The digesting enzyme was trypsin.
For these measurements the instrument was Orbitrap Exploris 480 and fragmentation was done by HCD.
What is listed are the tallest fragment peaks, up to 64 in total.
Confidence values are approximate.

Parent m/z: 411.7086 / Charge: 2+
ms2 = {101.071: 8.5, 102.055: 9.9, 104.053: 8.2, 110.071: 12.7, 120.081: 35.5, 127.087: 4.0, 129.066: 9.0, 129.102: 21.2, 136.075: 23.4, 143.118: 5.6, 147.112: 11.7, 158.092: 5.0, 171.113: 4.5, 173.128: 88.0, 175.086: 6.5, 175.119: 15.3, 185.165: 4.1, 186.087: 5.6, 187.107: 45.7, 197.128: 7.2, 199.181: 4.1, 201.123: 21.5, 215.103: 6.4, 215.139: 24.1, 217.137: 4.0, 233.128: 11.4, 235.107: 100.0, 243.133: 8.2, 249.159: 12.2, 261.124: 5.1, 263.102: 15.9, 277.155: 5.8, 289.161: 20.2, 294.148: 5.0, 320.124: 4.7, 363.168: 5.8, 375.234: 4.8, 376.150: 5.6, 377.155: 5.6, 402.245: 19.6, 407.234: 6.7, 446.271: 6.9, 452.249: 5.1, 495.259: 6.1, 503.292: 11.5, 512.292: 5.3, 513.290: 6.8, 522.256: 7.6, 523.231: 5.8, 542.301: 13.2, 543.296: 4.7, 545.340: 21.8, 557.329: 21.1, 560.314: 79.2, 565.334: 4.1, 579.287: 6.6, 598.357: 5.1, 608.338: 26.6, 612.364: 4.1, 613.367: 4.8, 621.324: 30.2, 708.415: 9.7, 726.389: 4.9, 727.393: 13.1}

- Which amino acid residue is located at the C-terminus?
  The residue is arginine (R).

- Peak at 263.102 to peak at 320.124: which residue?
  The two peaks differ by 57.022; this matches glycine (G), residue mass 57.021.

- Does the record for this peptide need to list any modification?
  No, none to report.

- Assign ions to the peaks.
  175.12 [y1 +R], 289.16 [y3 +GG], 402.25 [y4 +L], 503.29 [y5 +T], 560.31 [y6 +G], 263.10 [b2 +DF], 320.12 [b3 +G], 158.09 [y1-17], 542.30 [y6-18], 235.11 [a2], 120.08 [immonium F]

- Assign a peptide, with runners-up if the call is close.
  DFGTLGGR (fairly high, 95%)

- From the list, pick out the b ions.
  b2 and b3.